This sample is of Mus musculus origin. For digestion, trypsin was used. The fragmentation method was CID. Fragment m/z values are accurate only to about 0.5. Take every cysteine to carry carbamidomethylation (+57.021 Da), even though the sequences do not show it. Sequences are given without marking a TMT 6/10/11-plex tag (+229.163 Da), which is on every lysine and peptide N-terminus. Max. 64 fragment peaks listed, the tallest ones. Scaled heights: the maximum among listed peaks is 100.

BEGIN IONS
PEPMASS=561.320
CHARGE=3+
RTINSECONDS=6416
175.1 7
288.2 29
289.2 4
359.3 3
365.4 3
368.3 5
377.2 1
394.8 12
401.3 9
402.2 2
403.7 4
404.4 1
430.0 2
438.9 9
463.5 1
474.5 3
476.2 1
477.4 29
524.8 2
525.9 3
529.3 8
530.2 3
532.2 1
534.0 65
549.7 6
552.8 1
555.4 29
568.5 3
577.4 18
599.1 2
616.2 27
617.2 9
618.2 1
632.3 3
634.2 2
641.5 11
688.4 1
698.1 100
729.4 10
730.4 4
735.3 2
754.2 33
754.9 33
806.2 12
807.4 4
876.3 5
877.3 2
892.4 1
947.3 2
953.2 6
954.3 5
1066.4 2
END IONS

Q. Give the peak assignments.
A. 175.1 = y1+, 288.2 = y2+, 359.3 = b1+, 365.4 = y6++, 401.3 = y3+, 402.2 = y3+ isotope, 438.9 = y7++, 474.5 = y8++, 477.4 = b6++, 529.3 = y4+, 530.2 = y4+ isotope, 534.0 = b7++, 555.4 = precursor-H2O+++, 568.5 = b8-H2O++, 577.4 = b8++, 616.2 = y5+, 617.2 = y5+ isotope, 632.3 = b9-H2O++, 641.5 = b9++, 698.1 = b10++, 729.4 = y6+, 730.4 = y6+ isotope, 735.3 = b4+, 754.2 = b11++, 806.2 = b5+, 876.3 = y7+, 877.3 = y7+ isotope

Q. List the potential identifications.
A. EQFTAFLSQLLR (99%)

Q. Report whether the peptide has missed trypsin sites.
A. No site was missed.

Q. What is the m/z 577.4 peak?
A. m/z 577.4 is assigned as b8++, that is, the first 8 residues (EQFTAFLS), charge 2+.

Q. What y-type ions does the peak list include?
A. y1, y2, y3, y4, y5, y6, y7 and y8.

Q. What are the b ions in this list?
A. b1, b4, b5, b6, b7, b8, b9, b10 and b11.